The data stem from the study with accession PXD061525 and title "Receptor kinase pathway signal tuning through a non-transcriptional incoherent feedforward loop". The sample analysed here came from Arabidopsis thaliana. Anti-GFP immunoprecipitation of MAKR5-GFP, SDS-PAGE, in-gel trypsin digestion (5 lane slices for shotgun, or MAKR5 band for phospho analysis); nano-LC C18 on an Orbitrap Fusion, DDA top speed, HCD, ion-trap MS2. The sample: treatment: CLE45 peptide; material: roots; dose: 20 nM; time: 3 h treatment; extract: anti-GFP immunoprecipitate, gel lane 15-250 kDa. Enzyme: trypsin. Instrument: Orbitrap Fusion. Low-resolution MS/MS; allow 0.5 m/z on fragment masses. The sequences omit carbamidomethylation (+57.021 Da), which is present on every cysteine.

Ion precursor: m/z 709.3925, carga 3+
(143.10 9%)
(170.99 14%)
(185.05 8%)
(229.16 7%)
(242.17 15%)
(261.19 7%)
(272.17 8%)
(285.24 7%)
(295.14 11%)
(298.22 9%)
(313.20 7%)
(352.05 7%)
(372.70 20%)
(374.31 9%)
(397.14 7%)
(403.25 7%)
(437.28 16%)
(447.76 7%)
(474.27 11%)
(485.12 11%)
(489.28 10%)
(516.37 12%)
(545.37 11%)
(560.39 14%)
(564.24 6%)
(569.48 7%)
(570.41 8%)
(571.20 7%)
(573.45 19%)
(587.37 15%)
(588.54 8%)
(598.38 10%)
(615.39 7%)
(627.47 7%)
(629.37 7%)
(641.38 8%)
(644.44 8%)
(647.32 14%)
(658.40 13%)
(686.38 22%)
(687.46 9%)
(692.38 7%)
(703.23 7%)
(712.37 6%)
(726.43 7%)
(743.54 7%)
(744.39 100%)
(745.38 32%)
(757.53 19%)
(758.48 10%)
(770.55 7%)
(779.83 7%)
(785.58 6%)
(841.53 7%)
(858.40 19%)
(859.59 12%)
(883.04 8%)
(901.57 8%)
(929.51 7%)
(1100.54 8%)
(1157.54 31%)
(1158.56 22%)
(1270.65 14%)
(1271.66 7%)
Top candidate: VAAAFLLAVLGGNANPSADNIK - 0.99
Mods: none
Calculated mass: 2125.1532 Da
Mass error: +1.2 ppm
Explained intensity: 65%
Bonds covered: 16 of 21
Neutral mass: 2125.156 Da
Stretches of unproven order: V1-A2, F5-L6, G12-N13, N20-K22
Assigned peaks:
(143.10 9%) <a2>
(170.99 14%) <b2>
(185.05 8%) <none>
(229.16 7%) <none>
(242.17 15%) <b3>
(261.19 7%) <none>
(272.17 8%) <none>
(285.24 7%) <a4>
(295.14 11%) <b4-H2O>
(298.22 9%) <none>
(313.20 7%) <b4>
(352.05 7%) <none>
(372.70 20%) <y7^2+>
(374.31 9%) <y3>
(397.14 7%) <none>
(403.25 7%) <none>
(437.28 16%) <none>
(447.76 7%) <none>
(474.27 11%) <none>
(485.12 11%) <none>
(489.28 10%) <y4>
(516.37 12%) <none>
(545.37 11%) <a6>
(560.39 14%) <y5>
(564.24 6%) <none>
(569.48 7%) <none>
(570.41 8%) <y12-H2O^2+>
(571.20 7%) <none>
(573.45 19%) <b6>
(587.37 15%) <none>
(588.54 8%) <none>
(598.38 10%) <none>
(615.39 7%) <none>
(627.47 7%) <none>
(629.37 7%) <y6-H2O>
(641.38 8%) <none>
(644.44 8%) <none>
(647.32 14%) <y6>
(658.40 13%) <a7>
(686.38 22%) <b7>
(687.46 9%) <b7 isotope>
(692.38 7%) <none>
(703.23 7%) <none>
(712.37 6%) <none>
(726.43 7%) <y7-H2O>
(743.54 7%) <none>
(744.39 100%) <y7>
(745.38 32%) <y7 isotope>
(757.53 19%) <b8>
(758.48 10%) <b8 isotope>
(770.55 7%) <none>
(779.83 7%) <none>
(785.58 6%) <none>
(841.53 7%) <none>
(858.40 19%) <y8>
(859.59 12%) <y8 isotope>
(883.04 8%) <none>
(901.57 8%) <none>
(929.51 7%) <y9>
(1100.54 8%) <y11>
(1157.54 31%) <y12>
(1158.56 22%) <y12 isotope>
(1270.65 14%) <y13>
(1271.66 7%) <y13 isotope>